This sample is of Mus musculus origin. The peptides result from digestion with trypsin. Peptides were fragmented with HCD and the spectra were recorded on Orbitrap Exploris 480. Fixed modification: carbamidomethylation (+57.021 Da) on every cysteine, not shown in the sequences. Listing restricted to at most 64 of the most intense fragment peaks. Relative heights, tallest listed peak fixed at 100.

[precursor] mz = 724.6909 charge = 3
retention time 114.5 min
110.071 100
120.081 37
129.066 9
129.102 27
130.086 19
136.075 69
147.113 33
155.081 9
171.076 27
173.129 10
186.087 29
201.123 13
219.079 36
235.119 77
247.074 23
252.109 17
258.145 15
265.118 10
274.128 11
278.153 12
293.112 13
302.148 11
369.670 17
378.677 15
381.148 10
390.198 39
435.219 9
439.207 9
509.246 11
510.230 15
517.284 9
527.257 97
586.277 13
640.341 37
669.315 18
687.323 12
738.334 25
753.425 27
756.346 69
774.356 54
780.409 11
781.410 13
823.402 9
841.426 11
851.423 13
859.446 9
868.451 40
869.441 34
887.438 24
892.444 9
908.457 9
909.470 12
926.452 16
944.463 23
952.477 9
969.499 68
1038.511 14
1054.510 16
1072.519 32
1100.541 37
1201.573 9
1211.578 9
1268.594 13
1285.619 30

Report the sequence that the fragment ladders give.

The precursor is at m/z 724.6909, its charge is 3+, and its neutral mass is 2171.051 Da.

Beginning at water plus a proton (19.018), read the y ions from the C-terminus:
y1 147.113: +128.095 = K
y3 390.198: +243.085 = maybe D + Q, or E + N, or G + W; order not shown
y4 527.257: +137.059 = H
y5 640.341: +113.084 = L/I
y6 753.425: +113.084 = L/I
y7 868.451: +115.026 = D
y8 969.499: +101.048 = T
y9 1100.541: +131.042 = M
y11 1285.619: +185.078 = maybe A + N, or G + Q; order not shown
Step from the final y ion to the whole peptide (MH+): 886.44 = residues not identified by this step

The b ions, taken from the N-terminus, build up from a proton (1.007):
b2 235.119: +234.112 = maybe A + Y, or F + S, or H + P; order not shown
b4 439.207: +204.088 = maybe F + G; order not shown
b5 586.277: +147.070 = F
b6 687.323: +101.046 = T
b7 774.356: +87.033 = S
b8 887.438: +113.082 = L/I
b9 944.463: +57.025 = G
b10 1072.519: +128.056 = Q

Combined: (234.112 Da)(204.088 Da)FTSLGQMTDLLH(243.085 Da)K. These steps give only the mass of each gap. L = Leu or Ile.

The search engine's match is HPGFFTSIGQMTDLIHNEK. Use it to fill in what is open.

The gap of 234.112 is HP, calculated 234.112.
The gap of 204.088 is GF, calculated 204.090.
The gap of 243.085 is NE, calculated 243.086.
The peptide's calculated mass is 2171.047 Da.

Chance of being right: 99%
Peak labels: 110.071 [imm H], 120.081 [imm F], 129.102 [y1-H2O+], 130.086 [y1-NH3+], 147.113 [y1+], 155.081 [int PG], 173.129 [int SI-CO], 186.087 [int GQ], 201.123 [int SI], 235.119 [b2+], 252.109 [int HN], 258.145 [y2-H2O+], 274.128 [b3-H2O+], 302.148 [int PGF], 378.677 [b7-H2O++], 381.148 [int HNE], 390.198 [y3+], 435.219 [b8-H2O++], 439.207 [b4+], 509.246 [y4-H2O+], 510.230 [y4-NH3+], 527.257 [y4+], 586.277 [b5+], 640.341 [y5+], 669.315 [b6-H2O+], 687.323 [b6+], 753.425 [y6+], 756.346 [b7-H2O+], 774.356 [b7+], 823.402 [b15++], 851.423 [y7-NH3+], 859.446 [a8+], 868.451 [y7+], 887.438 [b8+], 926.452 [b9-H2O+], 944.463 [b9+], 952.477 [y8-NH3+], 969.499 [y8+], 1054.510 [b10-H2O+], 1072.519 [b10+], 1100.541 [y9+], 1211.578 [y10-NH3+], 1268.594 [y11-NH3+], 1285.619 [y11+]